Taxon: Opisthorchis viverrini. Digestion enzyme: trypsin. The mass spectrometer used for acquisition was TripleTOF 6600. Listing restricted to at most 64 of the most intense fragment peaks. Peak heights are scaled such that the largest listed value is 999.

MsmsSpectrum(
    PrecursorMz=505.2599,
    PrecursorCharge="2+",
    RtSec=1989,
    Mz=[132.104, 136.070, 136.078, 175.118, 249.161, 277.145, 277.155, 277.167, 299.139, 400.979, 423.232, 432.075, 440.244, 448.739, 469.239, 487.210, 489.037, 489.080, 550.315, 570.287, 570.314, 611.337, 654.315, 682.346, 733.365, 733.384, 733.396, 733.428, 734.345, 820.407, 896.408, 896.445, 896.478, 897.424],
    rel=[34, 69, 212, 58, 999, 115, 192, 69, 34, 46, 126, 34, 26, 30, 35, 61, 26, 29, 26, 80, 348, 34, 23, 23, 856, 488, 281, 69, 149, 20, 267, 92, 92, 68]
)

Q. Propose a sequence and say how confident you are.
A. LYYFTFR
Conf.: high, 95%

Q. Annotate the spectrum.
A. 249.161 is a(2); 733.365 is y(5); 570.314 is y(4); 136.078 is immonium Y; 277.155 is b(2); 423.232 is y(3); 277.145 is y(4)-NH3^2; 896.445 is y(6); 175.118 is y(1)

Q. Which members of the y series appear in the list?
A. y1, y3, y4, y5 and y6.